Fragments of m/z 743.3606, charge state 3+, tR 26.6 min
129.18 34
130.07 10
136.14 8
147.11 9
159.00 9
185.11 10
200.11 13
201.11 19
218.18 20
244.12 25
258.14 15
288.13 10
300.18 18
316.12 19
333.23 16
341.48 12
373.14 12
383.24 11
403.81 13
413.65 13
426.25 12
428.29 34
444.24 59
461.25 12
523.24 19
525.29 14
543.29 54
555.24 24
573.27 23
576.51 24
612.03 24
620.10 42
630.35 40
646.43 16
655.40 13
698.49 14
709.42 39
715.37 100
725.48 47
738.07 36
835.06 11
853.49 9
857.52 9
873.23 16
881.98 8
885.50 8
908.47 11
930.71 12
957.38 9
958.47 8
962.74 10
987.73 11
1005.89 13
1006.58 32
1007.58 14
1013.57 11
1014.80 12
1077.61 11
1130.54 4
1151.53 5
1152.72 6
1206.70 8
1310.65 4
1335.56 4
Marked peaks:
y1 +K	147.11
y2 +A	218.18
y3 +D	333.23
y4 +K	461.25
y9	1006.58
y10 +A	1077.61
y11 +E	1206.70
y12 +E	1335.56
y15++ +WPS	853.49
b2 +TR	258.14
b4 +HQ	523.24
b5 +W	709.42
b6++ +P	403.81
b9 +SEE	1151.53
b9++	576.51
b14++	835.06
b17++ +VKD	1005.89
y1-H2O	129.18
y2-H2O	200.11
y2-NH3	201.11
y4-NH3	444.24
y16-H2O++	908.47
b11-H2O++	646.43
b10++ or y16+++	612.03
b11++ or y6-H2O	655.40
imm. W	159.00
y9 isotope	1007.58
Suggested sequence: TRHQWPSEEASMDLVKDAK, very strong, 99%
Modifications: none
Formula: C95H150N28O32S
Calculated monoisotopic mass: 2227.0692 Da
Intensity explained: 40%
Cleavages seen: 13 of 18
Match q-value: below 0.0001
From protein: Actin filament-associated protein 1 (Afap1, Q80YS6)
Position in protein: 136-154
Species: Mus musculus
Observed mass: 2227.060 Da
Order not shown by the fragments: T1-R2, H3-Q4, S11-L14

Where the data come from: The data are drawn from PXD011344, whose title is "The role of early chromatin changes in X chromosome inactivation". The sample under study is from Mus musculus. The study examines the order of chromatin and transcription changes during X chromosome loss of activity, induced by doxycycline-driven Xist expression in female mouse embryonic stem cells. To find HDAC3 interaction partners, anti-FLAG immunoprecipitations from endogenously 3xFLAG-tagged HDAC3 cells were compared with untagged parental cells by label-free mass spectrometry, in five replicates each. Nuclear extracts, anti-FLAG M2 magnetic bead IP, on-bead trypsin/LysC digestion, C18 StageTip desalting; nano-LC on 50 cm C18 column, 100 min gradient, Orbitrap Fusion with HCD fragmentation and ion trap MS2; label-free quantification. Recorded for this sample: strain: TX1072 female embryonic stem cell line or derived clone; material: embryonic stem cell nuclear extract; extract: anti-FLAG immunoprecipitation, on-bead digest. The protease used was trypsin. Data were collected with HCD fragmentation on Orbitrap Fusion. Fragment m/z values are accurate only to about 0.5.